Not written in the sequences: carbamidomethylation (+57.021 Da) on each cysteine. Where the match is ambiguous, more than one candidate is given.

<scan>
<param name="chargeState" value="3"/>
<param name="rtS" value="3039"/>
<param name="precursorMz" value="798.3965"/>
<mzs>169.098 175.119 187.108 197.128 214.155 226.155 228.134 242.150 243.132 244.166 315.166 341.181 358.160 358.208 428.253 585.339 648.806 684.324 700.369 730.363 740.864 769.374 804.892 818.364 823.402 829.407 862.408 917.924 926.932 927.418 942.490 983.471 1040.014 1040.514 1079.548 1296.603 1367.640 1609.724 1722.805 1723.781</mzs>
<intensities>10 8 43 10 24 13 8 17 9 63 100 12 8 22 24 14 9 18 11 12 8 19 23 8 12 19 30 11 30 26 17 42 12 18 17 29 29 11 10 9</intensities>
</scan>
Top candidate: SVQILEDAGLAGCHLEDQVNPK, probability 0.99
Chemical formula: C101H165N29O36S; Mass error: -0.7 ppm; Explained intensity: 87%; Bonds covered: 17 of 21; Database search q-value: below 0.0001; Protein: Methylisocitrate lyase (prpB, Q0RFS9); Neutral mass: 2392.168 Da; Residues whose order the peaks leave open: S1-V2, G12-C13, Q18-V19, P21-K22
Matched peaks: 169.098 b2-H2O; 187.108 b2; 214.155 internal QI-CO; 226.155 y2-H2O; 228.134 internal VQ; 242.150 internal QI; 243.132 internal LE; 244.166 y2; 315.166 b3; 341.181 y3-NH3; 358.160 internal LED; 358.208 y3; 428.253 b4; 585.339 y5; 648.806 y11²⁺; 684.324 y12²⁺; 700.369 y6; 740.864 y13²⁺; 769.374 y14²⁺; 804.892 y15²⁺; 829.407 y7; 862.408 y16²⁺; 917.924 y17-H2O²⁺; 926.932 y17²⁺; 942.490 y8; 983.471 y18²⁺; 1040.014 y19²⁺; 1040.514 y19²⁺ isotope; 1079.548 y9; 1296.603 y11; 1367.640 y12

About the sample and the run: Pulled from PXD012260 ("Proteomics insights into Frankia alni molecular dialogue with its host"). Sample species: Frankia alni ACN14a. Sample conditions: strain: ACN14a. The sample was digested using trypsin. Measured on Q Exactive.